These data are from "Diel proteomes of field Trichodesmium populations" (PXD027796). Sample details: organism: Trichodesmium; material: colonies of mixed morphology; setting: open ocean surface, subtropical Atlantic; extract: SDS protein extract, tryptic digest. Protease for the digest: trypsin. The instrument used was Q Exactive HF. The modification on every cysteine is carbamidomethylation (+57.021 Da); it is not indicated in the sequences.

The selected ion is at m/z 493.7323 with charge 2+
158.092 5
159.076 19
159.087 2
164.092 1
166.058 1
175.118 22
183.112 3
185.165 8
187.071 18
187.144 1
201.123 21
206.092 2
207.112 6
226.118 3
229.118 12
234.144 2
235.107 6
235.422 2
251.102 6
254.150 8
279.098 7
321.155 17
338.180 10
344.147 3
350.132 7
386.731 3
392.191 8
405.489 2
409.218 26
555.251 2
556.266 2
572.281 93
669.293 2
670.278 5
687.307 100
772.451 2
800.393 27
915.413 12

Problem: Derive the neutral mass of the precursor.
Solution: M = (m/z − 1.00728) × 2 = 985.450 Da.

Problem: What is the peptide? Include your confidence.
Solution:
  ADIDYAYR (confidence 99%)

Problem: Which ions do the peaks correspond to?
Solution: y5 (687.307) | y4 (572.281) | y6 (800.393) | y3 (409.218) | y1 (175.118) | int(DI-CO) (201.123) | a2 (159.076) | b2 (187.071) | y2-NH3 (321.155) | y7 (915.413) | int(DI) (229.118) | y2 (338.180) | y3-NH3 (392.191) | int(DY) (279.098) | int(DYA) (350.132) | int(YA) (235.107) | int(YA-CO) (207.112) | int(DY-CO) (251.102) | y1-NH3 (158.092) | y5-NH3 (670.278) | int(DID) (344.147) | y5-H2O (669.293) | y4-NH3 (555.251)

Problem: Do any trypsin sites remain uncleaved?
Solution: None.